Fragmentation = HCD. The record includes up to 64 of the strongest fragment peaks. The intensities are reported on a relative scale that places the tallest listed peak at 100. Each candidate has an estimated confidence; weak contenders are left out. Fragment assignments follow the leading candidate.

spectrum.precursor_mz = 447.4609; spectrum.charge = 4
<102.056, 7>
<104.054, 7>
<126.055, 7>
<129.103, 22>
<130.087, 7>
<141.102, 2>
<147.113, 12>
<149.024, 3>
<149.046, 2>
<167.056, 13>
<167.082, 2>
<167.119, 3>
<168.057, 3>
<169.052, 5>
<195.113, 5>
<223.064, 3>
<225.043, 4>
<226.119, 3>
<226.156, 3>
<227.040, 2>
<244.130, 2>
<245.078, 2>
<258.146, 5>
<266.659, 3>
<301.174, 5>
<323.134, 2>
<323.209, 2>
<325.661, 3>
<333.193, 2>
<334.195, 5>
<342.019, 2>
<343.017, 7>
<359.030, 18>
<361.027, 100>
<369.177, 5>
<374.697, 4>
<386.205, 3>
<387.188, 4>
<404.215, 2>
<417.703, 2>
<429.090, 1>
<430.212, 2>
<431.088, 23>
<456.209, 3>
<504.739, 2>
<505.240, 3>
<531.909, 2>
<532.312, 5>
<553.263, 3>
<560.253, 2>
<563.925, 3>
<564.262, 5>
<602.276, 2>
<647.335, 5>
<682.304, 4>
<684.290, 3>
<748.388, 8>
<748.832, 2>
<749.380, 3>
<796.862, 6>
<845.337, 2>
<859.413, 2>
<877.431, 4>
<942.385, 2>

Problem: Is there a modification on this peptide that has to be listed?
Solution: No reportable modification.

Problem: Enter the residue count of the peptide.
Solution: The peptide has 15 residues.

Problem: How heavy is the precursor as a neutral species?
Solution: It is 1785.814 Da, since (m/z − 1.00728) × 4 gives that value.

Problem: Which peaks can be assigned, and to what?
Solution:
mz,ion
147.11,y1 +K
404.22,y3 +QE
532.31,y4 +K
266.66,y4^2
647.34,y5 +D
748.39,y6 +T
374.70,y6^2
877.43,y7 +E
504.74,y8^2 +M
684.29,y11^2 +DDE
796.86,y13^2 +PK
563.93,y14^3 +P
195.11,b2 +PP
325.66,b6^2
129.10,y1-18
130.09,y1-17
258.15,y2-18
386.21,y3-18
387.19,y3-17
859.41,y7-18
430.21,y7-18^2
560.25,y9-18^2
167.12,a2
323.21,int PPK
456.21,int PKDD
553.26,int PPKDD
682.30,int PPKDDE
102.06,immonium E
104.05,immonium M
505.24,y8^2 isotope
564.26,y14^3 isotope

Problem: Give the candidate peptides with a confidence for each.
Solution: PPPKDDEMETDKQEK 99%